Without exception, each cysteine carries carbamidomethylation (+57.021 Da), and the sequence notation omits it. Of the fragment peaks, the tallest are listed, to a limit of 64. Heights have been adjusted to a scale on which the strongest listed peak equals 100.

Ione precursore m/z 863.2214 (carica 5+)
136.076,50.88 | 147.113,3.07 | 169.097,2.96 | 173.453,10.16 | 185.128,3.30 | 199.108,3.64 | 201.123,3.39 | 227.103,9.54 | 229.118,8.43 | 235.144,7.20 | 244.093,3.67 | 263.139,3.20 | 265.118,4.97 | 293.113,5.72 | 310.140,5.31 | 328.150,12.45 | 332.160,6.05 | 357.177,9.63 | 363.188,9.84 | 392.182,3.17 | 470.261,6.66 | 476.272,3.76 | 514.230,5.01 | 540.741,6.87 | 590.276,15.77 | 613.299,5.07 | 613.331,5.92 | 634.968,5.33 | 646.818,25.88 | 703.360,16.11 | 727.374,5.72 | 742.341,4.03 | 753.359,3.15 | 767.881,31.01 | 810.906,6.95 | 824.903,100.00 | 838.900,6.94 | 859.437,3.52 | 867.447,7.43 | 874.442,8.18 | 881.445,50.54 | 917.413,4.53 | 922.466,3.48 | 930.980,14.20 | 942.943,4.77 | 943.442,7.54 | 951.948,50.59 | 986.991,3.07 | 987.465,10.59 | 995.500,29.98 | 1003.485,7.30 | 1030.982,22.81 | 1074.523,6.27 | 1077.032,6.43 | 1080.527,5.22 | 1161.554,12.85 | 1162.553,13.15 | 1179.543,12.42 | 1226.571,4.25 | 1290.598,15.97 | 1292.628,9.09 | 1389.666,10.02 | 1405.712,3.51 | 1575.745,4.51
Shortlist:
- IAEEEHAHYVLLENIVEYVSAPETWVESAEFNHLSEK	confident
Chemical formula: C195H287N47O64
Share of listed intensity explained: 94%
Bond coverage: 28 of 36
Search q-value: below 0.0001
From protein: Ferritin-like protein (SMUL_1029, A0AA86DZ25)
Location: 126-162
Residues the ladder does not order: I1-A2, E3-H8, P22-E23, S35-E36
Labelled peaks:
136.076,50.88 (Imm-Y) | 147.113,3.07 (y1) | 169.097,2.96 (internal AP) | 173.453,10.16 (n/a) | 185.128,3.30 (b2) | 199.108,3.64 (internal PE-CO) | 201.123,3.39 (internal LS) | 227.103,9.54 (internal PE) | 229.118,8.43 (internal VE) | 235.144,7.20 (internal YV-CO) | 244.093,3.67 (internal EN) | 263.139,3.20 (internal YV) | 265.118,4.97 (internal EY-CO) | 293.113,5.72 (internal EY) | 310.140,5.31 (internal PET-H2O) | 328.150,12.45 (internal PET) | 332.160,6.05 (n/a) | 357.177,9.63 (internal LEN) | 363.188,9.84 (y3) | 392.182,3.17 (internal VEY) | 470.261,6.66 (internal LLEN) | 476.272,3.76 (y4) | 514.230,5.01 (internal PETW) | 540.741,6.87 (b9^2+) | 590.276,15.77 (b10^2+) | 613.299,5.07 (internal PETWV) | 613.331,5.92 (y5) | 634.968,5.33 (y16^3+) | 646.818,25.88 (b11^2+) | 703.360,16.11 (b12^2+) | 727.374,5.72 (y6) | 742.341,4.03 (internal PETWVE) | 753.359,3.15 (n/a) | 767.881,31.01 (b13^2+) | 810.906,6.95 (n/a) | 824.903,100.00 (b14^2+) | 838.900,6.94 (y14^2+) | 859.437,3.52 (n/a) | 867.447,7.43 (n/a) | 874.442,8.18 (y7) | 881.445,50.54 (b15^2+) | 917.413,4.53 (b8) | 922.466,3.48 (b16-NH3^2+) | 930.980,14.20 (b16^2+) | 942.943,4.77 (y16-H2O^2+) | 943.442,7.54 (y16-NH3^2+) | 951.948,50.59 (y16^2+) | 986.991,3.07 (b17-NH3^2+) | 987.465,10.59 (y17^2+) | 995.500,29.98 (b17^2+) | 1003.485,7.30 (y8) | 1030.982,22.81 (y18^2+) | 1074.523,6.27 (y9) | 1077.032,6.43 (b18^2+) | 1080.527,5.22 (n/a) | 1161.554,12.85 (y10) | 1162.553,13.15 (y10 13C) | 1179.543,12.42 (b10) | 1226.571,4.25 (y21^2+) | 1290.598,15.97 (y11) | 1292.628,9.09 (b11) | 1389.666,10.02 (y12) | 1405.712,3.51 (b12) | 1575.745,4.51 (y13)

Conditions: The study covers Sulfurospirillum multivorans and Sulfurospirillum cavolei NBRC 109482. Recorded for this sample: material: cells; extract: crude extract, short SDS gel cleanup. The peptides come from proteins digested with trypsin. The measurements used Orbitrap Fusion as the mass spectrometer and HCD for fragmentation.